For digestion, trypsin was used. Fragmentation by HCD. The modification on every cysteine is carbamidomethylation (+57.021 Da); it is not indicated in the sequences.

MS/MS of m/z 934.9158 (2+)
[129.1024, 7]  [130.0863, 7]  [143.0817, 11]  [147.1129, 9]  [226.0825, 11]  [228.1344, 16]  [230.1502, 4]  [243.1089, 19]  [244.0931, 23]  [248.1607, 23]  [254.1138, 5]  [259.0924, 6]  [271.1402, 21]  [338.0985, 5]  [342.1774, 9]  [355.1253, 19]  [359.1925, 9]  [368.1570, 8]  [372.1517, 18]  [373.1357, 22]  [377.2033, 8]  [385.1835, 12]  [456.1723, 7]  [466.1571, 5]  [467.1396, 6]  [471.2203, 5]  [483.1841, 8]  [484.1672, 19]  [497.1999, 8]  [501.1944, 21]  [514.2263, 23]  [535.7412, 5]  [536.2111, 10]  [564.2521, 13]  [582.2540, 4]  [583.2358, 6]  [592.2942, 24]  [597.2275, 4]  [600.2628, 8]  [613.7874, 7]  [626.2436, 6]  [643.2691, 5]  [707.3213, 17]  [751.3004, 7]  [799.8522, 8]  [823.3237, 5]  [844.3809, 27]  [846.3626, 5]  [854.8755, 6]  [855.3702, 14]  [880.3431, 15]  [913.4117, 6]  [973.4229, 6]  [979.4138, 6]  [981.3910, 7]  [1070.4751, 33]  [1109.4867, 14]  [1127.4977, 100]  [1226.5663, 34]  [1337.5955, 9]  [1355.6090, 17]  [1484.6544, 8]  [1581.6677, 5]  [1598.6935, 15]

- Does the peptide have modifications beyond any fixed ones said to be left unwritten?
  Modified: yes (carbamylation on the N-terminus).

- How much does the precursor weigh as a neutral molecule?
  Evaluating 2 × (m/z − 1.00728) gives 1867.817 Da.

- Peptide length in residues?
  Residue count: 16.

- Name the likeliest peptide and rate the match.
  #1 (carb)-VQNEEVGPEHDSQETK - almost certain, 99%

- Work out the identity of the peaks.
  y1	147.1129
y2	248.1607
y3	377.2033
y5	592.2942
y6	707.3213
y7	844.3809
y8	973.4229
y9	1070.4751
y9(2+)	535.7412
y10	1127.4977
y10(2+)	564.2521
y11	1226.5663
y11(2+)	613.7874
y12	1355.6090
y13	1484.6544
y14	1598.6935
y14(2+)	799.8522
b1	143.0817
b2	271.1402
b3	385.1835
b4	514.2263
b5	643.2691
y1-H2O	129.1024
y1-NH3	130.0863
y2-H2O	230.1502
y3-H2O	359.1925
y10-H2O	1109.4867
y12-H2O	1337.5955
y14-NH3	1581.6677
y15-H2O(2+)	854.8755
y15-NH3(2+)	855.3702
b2-NH3	254.1138
b3-NH3	368.1570
b4-NH3	497.1999
b5-NH3	626.2436
internal NE-H2O	226.0825
internal QN	243.1089
internal NE	244.0931
internal EE	259.0924
internal NEE-H2O	355.1253
internal QNE	372.1517
internal NEE	373.1357
internal QNEE	501.1944

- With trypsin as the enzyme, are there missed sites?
  No, none.

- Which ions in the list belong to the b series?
  b1, b2, b3, b4 and b5.